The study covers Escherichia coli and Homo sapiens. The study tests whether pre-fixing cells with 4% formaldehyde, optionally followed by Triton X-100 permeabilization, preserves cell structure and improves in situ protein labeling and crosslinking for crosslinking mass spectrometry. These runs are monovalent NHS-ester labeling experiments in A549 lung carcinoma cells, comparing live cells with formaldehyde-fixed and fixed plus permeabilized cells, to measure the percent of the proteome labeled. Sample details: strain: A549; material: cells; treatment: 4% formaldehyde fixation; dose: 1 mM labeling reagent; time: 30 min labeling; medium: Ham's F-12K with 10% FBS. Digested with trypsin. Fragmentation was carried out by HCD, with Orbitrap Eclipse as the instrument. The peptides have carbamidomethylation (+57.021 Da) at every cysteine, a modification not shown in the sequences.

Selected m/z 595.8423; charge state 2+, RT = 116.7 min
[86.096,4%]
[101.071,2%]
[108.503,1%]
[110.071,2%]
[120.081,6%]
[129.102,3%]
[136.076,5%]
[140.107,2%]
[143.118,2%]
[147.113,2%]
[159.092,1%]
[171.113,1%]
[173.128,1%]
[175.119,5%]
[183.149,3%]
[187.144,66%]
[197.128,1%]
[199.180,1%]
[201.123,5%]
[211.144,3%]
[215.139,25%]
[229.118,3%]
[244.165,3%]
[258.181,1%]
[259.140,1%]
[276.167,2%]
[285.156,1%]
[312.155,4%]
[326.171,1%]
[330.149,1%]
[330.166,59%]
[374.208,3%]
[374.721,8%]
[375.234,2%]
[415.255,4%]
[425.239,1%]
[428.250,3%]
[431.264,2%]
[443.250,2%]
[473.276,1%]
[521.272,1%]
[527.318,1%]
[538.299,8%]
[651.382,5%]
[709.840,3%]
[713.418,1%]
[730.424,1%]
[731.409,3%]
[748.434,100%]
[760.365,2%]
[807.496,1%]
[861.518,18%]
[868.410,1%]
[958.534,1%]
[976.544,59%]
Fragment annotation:
- 175.119: y1 +R
- 276.167: y2 +T
- 375.234: y3 +V
- 538.299: y4 +Y
- 651.382: y5 +I
- 748.434: y6 +P
- 374.721: y6^2
- 861.518: y7 +L
- 431.264: y7^2
- 976.544: y8 +D
- 215.139: b2 +TL
- 330.166: b3 +D
- 443.250: b4 +L
- 259.140: y2-NH3
- 521.272: y4-NH3
- 730.424: y6-H2O
- 731.409: y6-NH3
- 958.534: y8-H2O
- 197.128: b2-H2O
- 312.155: b3-H2O
- 425.239: b4-H2O
- 187.144: a2
- 415.255: a4
- 173.128: internal-VT-CO
- 183.149: internal-LP-CO
- 201.123: internal-VT
- 211.144: internal-LP
- 229.118: internal-LD
- 326.171: internal-DLP
- 374.208: internal-PIY
- 473.276: internal-PIYV
- 86.096: L/I immonium
- 136.076: Y immonium
Proposed peptides: {"TLDLPIYVTR": "high"}
Mods: none
Chemical formula: C55H91N13O16
Monoisotopic mass: 1189.6707 Da
Error: -0.5 ppm
Explained intensity: 91%
Bond coverage: 8 of 9
Taxon: Homo sapiens
Order not fixed by the main ion series: T1-L2